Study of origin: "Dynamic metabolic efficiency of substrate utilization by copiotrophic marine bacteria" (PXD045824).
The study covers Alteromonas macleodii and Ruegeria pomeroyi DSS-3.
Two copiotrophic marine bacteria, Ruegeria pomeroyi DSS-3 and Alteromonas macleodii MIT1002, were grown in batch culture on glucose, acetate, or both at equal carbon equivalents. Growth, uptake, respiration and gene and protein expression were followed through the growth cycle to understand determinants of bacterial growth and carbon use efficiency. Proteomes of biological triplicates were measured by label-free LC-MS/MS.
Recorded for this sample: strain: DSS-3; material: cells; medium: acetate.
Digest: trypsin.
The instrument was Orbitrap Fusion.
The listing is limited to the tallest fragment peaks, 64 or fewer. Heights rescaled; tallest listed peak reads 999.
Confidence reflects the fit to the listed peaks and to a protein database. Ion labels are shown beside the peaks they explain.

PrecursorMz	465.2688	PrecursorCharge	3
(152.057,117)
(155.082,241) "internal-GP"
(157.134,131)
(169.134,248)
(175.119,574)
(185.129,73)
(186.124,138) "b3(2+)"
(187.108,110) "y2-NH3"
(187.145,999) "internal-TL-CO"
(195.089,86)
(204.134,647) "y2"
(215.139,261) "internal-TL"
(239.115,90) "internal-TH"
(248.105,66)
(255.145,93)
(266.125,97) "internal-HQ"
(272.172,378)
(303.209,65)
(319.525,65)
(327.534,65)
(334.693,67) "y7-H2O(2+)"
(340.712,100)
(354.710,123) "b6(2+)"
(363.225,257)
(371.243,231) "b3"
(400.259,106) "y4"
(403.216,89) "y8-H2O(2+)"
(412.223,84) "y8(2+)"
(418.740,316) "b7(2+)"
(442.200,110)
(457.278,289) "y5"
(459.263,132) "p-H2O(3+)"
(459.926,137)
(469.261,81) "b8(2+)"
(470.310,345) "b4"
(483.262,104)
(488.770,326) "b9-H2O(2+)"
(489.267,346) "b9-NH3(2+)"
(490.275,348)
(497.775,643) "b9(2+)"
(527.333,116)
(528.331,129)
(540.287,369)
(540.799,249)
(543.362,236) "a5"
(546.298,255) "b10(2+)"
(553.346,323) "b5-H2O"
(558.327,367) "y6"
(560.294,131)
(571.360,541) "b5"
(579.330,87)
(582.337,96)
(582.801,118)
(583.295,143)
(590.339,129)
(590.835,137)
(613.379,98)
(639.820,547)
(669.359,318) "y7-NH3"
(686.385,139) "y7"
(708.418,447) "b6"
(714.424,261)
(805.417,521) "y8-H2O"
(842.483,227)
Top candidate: RTLVTHQTGPVGK, very high
Modifications: none
Elemental formula: C60H104N20O18
Calculated mass: 1392.7837 Da
Mass error: +0.6 ppm
Share of listed intensity explained: 60%
Precursor neutral mass: 1392.785 Da
Specificity: one end was not made by the enzyme
Order taken from the database: R1-L3, G12-K13